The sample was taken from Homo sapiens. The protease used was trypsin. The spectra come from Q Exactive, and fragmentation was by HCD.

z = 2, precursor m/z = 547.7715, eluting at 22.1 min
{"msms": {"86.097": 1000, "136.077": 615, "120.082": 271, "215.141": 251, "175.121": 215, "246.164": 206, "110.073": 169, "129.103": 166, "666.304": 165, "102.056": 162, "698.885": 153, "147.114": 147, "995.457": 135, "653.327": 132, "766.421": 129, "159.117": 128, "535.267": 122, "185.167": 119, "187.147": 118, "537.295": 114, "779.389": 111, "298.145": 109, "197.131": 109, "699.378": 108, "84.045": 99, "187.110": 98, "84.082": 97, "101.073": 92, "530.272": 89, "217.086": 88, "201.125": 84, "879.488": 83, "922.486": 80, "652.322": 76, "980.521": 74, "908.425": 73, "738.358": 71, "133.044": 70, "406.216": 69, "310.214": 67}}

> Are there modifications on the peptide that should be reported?
No, none to report.

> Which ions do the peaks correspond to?
L/I immonium (86.097) | y1-H2O (129.103) | y5 (666.304) | E immonium (102.056) | y1 (147.114) | y8 (995.457) | a2 (159.117) | y4 (535.267) | y6 (779.389) | b3-H2O (298.145) | E-H2O immonium (84.045) | b2 (187.110) | K-NH3 immonium (84.082) | Q immonium (101.073) | y7 (908.425) | y3 (406.216)

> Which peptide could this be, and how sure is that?
VSEIMEMQK
Confidence in the match: very strong, 99%